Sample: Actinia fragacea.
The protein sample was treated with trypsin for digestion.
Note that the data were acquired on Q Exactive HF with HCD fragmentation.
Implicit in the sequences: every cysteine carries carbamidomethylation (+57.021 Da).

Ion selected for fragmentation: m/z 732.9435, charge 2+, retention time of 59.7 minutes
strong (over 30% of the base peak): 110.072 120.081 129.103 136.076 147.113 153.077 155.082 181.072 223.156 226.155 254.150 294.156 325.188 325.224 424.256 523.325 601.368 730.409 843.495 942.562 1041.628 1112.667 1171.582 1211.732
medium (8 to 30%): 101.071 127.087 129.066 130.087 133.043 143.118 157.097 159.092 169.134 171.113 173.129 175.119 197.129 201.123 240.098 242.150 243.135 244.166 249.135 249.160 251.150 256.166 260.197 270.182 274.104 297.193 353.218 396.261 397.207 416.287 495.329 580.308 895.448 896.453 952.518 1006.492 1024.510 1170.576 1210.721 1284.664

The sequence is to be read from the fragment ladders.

Converting the precursor at m/z 732.9435 (2+) to neutral mass gives 1463.872 Da.

y ladder, read from the C-terminal end, beginning with water plus a proton (19.018):
y1 147.113: +128.095 = K
y2 260.197: +113.084 = L/I
y? 416.287: +156.090 = a gap consistent with R, or G + V
y? 601.368: +185.081 = a gap consistent with A + N, or G + Q
y? 730.409: +129.041 = E
y? 843.495: +113.086 = L/I
y? 942.562: +99.067 = V
y? 1041.628: +99.066 = V
y? 1112.667: +71.039 = A
y? 1211.732: +99.065 = V
From the last y ion up to MH+: 253.15 = a gap consistent with P + R

b series, read from the N-terminus, starting from a proton (1.007):
b2 155.082: +154.075 = a gap consistent with G + P
b3 254.150: +99.068 = V
b4 353.218: +99.068 = V
b5 424.256: +71.038 = A
b6 523.325: +99.069 = V

Combined: {154.075}VVAVVLE{185.081}{156.090}LK. These steps give only the mass of each gap. I and L are not distinguished.

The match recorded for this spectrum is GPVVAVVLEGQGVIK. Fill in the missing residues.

The gap of 154.075 is GP, calculated 154.074.
The gap of 185.081 is GQ, calculated 185.080.
The gap of 156.090 is GV, calculated 156.090.
Whole peptide: calculated 1463.871 Da, measured 1463.872.

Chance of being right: 99%
Matched peaks:
101.071 imm(Q)
127.087 a(2)
129.103 y(1)-H2O
130.087 y(1)-NH3
143.118 internal VA-CO
147.113 y(1)
155.082 b(2)
157.097 internal GV
169.134 internal PV-CO
171.113 internal VA
197.129 internal PV
226.155 a(3)
243.135 internal LE
254.150 b(3)
260.197 y(2)
270.182 internal VVA
325.224 a(4)
353.218 b(4)
396.261 a(5)
416.287 y(4)
424.256 b(5)
495.329 a(6)
523.325 b(6)
601.368 y(6)
730.409 y(7)
843.495 y(8)
942.562 y(9)
1041.628 y(10)
1112.667 y(11)
1211.732 y(12)